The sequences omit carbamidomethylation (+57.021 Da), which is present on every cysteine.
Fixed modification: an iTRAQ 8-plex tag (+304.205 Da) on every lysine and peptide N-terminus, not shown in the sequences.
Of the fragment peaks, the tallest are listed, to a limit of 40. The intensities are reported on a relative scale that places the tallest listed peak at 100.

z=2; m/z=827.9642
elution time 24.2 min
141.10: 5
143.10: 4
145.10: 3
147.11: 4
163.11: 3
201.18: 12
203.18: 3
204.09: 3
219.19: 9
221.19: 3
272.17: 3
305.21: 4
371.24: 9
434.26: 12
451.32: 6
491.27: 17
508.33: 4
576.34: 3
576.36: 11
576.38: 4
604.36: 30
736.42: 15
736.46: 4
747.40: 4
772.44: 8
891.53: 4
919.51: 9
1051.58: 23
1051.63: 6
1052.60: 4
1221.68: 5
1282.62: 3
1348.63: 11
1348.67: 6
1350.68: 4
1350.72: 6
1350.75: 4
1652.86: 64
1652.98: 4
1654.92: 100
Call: EGLPAFPMGK
Estimated probability: 99%
Modifications: only the fixed ones | Monoisotopic mass: 1653.9374 Da | Bond coverage: 7 of 9 | Precursor neutral mass: 1653.914 Da | Order not shown by the fragments: P4-A5, P7-M8
Annotated peaks: 1654.92 precursor, 604.36 b3, 1051.58 y7, 491.27 b2, 736.42 y4, 434.26 b1, 576.36 a3, 919.51 b6, 772.44 b5, 451.32 y1, 1221.68 y9, 508.33 y2

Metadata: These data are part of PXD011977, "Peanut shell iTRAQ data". This sample is of Arachis hypogaea origin. Experimental condition: run type: fraction series; material: shell; extract: high-pH reversed-phase peptide fraction; itraq channels: mixed treatment conditions. The digesting enzyme was trypsin. Run on TripleTOF 5600.